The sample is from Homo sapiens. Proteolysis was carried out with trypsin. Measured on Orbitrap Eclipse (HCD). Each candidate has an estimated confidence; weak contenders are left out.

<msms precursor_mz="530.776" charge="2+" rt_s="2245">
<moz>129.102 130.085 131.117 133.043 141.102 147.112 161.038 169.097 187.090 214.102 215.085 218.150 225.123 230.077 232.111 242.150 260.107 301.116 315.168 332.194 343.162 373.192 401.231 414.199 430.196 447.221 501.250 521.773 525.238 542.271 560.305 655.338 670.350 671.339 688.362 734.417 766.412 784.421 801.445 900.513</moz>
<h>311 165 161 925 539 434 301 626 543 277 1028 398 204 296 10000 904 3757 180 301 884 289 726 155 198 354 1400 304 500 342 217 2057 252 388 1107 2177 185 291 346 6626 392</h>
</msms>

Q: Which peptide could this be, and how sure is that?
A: C(+57.02)VLQIDNAK, probability 99%

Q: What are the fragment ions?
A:
- 129.10: y1-H2O
- 130.09: y1-NH3
- 133.04: a1
- 147.11: y1
- 218.15: y2
- 230.08: internal DN
- 232.11: a2
- 242.15: internal LQ
- 260.11: b2
- 301.12: internal DNA
- 315.17: y3-NH3
- 332.19: y3
- 343.16: internal IDN
- 373.19: b3
- 401.23: y7²⁺
- 414.20: internal IDNA
- 430.20: y4-NH3
- 447.22: y4
- 501.25: b4
- 521.77: parent-H2O²⁺
- 560.31: y5
- 670.35: y6-H2O
- 671.34: y6-NH3
- 688.36: y6
- 784.42: y7-NH3
- 801.45: y7
- 900.51: y8